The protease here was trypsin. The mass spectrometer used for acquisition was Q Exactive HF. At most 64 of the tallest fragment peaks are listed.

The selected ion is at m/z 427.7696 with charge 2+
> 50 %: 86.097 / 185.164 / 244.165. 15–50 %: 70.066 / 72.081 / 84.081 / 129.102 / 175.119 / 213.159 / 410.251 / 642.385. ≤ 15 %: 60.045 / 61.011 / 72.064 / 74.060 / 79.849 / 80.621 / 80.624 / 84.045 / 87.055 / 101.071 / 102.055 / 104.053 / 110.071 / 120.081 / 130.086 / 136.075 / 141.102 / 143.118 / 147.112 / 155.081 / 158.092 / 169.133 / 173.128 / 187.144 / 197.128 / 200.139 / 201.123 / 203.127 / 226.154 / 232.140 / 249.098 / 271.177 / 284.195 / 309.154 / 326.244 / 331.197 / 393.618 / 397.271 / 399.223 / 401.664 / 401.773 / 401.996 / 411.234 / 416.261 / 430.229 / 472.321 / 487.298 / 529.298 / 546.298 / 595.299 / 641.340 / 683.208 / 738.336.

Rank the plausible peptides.
LVLVADPK 99%

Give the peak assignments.
  147.112 y1 +K
  244.165 y2 +P
  430.229 y4 +AD
  529.298 y5 +V
  642.385 y6 +L
  213.159 b2 +LV
  326.244 b3 +L
  129.102 y1-H2O
  130.086 y1-NH3
  226.154 y2-H2O
  185.164 a2
  284.195 internal-LVA
  399.223 internal-LVAD
  70.066 imm(P)
  72.081 imm(V)
  84.081 imm(K-NH3)
  86.097 imm(L/I)

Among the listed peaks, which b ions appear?
b2 and b3.